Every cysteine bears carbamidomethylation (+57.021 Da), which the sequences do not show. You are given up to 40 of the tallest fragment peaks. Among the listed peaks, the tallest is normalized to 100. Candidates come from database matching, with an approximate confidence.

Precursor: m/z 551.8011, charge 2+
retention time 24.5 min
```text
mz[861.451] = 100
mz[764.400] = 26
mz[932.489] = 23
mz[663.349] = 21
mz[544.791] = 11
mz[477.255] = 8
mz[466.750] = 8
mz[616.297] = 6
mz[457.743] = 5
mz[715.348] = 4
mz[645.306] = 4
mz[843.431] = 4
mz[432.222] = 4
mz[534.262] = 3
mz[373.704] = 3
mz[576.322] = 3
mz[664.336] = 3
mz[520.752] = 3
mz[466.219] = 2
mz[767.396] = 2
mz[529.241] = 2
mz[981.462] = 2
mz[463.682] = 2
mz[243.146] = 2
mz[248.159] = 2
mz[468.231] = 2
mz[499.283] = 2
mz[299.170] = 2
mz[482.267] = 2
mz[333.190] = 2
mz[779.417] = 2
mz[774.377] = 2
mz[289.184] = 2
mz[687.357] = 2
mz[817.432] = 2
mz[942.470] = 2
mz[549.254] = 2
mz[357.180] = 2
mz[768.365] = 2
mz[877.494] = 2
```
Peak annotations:
861.451 y9
764.400 y8
932.489 y10
663.349 y7
477.255 y5
466.750 y10++
457.743 y10-H2O++
843.431 y9-H2O
373.704 y8-H2O++
576.322 y6
289.184 y3
357.180 internal APTS
First choice: AVAPTSVMGAAK (prob. 99%)
PTMs: none
Chemical formula: C47H83N13O15S
Monoisotopic mass: 1101.5852 Da
Intensity explained: 72%
Backbone bonds with an ion: 7 of 11
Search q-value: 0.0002
Protein: UDP-N-acetylglucosamine 4,6-dehydratase/UDP-D-quinovosamine 4-dehydrogenase (CCNA_03316, A0A0H3CEK5)
Location: 413-424
Residues whose order the peaks leave open: A1-V2, M8-G9, A10-K12

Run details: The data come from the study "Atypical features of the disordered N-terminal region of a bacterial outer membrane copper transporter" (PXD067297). Material from Caulobacter vibrioides NA1000 was analysed. Recorded for this sample: strain: NA1000; medium: PYE. The protease here was trypsin. For these measurements the instrument was timsTOF Pro.